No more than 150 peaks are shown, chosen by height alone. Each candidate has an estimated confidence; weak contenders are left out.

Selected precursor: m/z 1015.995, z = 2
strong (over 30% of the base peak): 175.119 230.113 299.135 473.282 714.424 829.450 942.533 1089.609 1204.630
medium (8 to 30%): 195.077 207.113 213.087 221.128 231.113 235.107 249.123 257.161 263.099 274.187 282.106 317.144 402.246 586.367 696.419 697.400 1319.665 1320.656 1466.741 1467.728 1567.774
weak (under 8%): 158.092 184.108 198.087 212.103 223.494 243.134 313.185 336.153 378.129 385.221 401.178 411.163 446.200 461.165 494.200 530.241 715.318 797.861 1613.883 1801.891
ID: TQSFTFDDFLDQLAQVR [very strong]
Modifications: none
Monoisotopic mass: 2029.9745 Da
Matched intensity: 82%
Protein match: Signal recognition particle protein (ffh, A0A0B6AJG7)
Residues: 326-342
Species: Priestia megaterium
Neutral mass: 2029.975 Da
Residues whose order the peaks leave open: T1-Q2, T5-F6
Interpreted peaks:
y1: 175.119
y2: 274.187
y3: 402.246
y4: 473.282
y5: 586.367
y6: 714.424
y7: 829.450
y8: 942.533
y9: 1089.609
y10: 1204.630
y11: 1319.665
y13: 1567.774
b2: 230.113
b3: 317.144
y1-NH3: 158.092
y2-NH3: 257.161
y3-NH3: 385.221
y6-NH3: 697.400
b2-H2O: 212.103
b2-NH3: 213.087
b3-H2O: 299.135
b4-H2O: 446.200
int(SF-CO): 207.113
int(FT-CO): 221.128
int(FT-H2O): 231.113
int(SF): 235.107
int(FT): 249.123
int(QLA): 313.185
int(SFT): 336.153
int(FDD): 378.129

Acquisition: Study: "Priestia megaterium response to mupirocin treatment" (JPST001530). Biological source: Priestia megaterium NBRC 15308 = ATCC 14581. Sample details: strain: NBRC 15308 (ATCC 14581). Protein digestion was performed with trypsin. The mass spectrometer used for acquisition was Q Exactive.